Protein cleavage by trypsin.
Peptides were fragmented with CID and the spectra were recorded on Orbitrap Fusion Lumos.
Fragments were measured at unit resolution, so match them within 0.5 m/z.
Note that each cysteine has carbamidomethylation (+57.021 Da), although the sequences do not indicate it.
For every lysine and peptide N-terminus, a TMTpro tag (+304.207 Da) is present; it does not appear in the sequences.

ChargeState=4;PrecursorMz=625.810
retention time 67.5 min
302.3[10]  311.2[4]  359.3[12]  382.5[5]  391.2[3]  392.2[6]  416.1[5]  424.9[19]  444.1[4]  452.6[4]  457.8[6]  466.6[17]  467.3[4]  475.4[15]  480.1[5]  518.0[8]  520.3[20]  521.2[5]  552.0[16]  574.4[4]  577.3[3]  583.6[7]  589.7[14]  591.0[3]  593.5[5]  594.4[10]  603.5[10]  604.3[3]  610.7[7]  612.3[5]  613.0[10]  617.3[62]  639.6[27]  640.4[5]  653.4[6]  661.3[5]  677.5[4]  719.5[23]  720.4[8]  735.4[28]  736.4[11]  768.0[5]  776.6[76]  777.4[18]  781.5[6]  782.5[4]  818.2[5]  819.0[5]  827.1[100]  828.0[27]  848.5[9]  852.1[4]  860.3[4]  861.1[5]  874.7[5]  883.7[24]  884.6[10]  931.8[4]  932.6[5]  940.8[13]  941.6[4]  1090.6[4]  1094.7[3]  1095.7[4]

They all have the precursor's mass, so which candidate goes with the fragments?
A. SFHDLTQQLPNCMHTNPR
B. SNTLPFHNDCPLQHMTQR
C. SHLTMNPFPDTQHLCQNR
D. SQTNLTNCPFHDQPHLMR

D, i.e. SQTNLTNCPFHDQPHLMR.

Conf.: secure, 99%
Peak assignments: {"b1": 392.2, "b5++": 424.9, "b6++": 475.4, "b2": 520.3, "b2 13C": 521.2, "y13+++": 552.0, "y14+++": 589.7, "y9++": 591.0, "b3-H2O or b8-H2O++": 603.5, "y10++": 639.6, "y5": 653.4, "y11++": 719.5, "b4": 735.4, "b4 13C": 736.4, "y12++": 776.6, "y6": 781.5, "y6 13C": 782.5, "y13++": 827.1, "b5": 848.5, "y14++": 883.7, "y15++": 940.8}